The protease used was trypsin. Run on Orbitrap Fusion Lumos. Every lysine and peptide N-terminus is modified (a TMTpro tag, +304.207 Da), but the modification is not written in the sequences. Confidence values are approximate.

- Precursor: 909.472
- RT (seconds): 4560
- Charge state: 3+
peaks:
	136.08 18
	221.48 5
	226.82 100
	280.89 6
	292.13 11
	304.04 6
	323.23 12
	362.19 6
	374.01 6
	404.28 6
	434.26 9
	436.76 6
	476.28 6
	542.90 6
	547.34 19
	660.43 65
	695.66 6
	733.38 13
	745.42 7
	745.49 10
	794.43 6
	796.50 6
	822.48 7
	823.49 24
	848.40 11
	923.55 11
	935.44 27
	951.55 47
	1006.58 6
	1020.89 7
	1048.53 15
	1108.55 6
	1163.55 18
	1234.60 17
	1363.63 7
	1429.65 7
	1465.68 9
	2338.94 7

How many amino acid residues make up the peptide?
21 residues long.

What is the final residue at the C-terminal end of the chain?
R = arginine.

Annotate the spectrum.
{"136.08": "imm. Y", "292.13": "int. YQ", "434.26": "b1", "476.28": "y4", "547.34": "b2", "660.43": "b3", "733.38": "y6", "823.49": "b4", "848.40": "y7", "923.55": "a5", "935.44": "y8", "951.55": "b5", "1048.53": "y9", "1163.55": "y10", "1234.60": "y11", "1363.63": "y12"}

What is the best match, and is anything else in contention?
1. ELIYQPTLTEADLSDEQTVTR 0.99

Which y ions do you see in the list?
y4, y6, y7, y8, y9, y10, y11 and y12.

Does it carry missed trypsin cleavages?
Zero.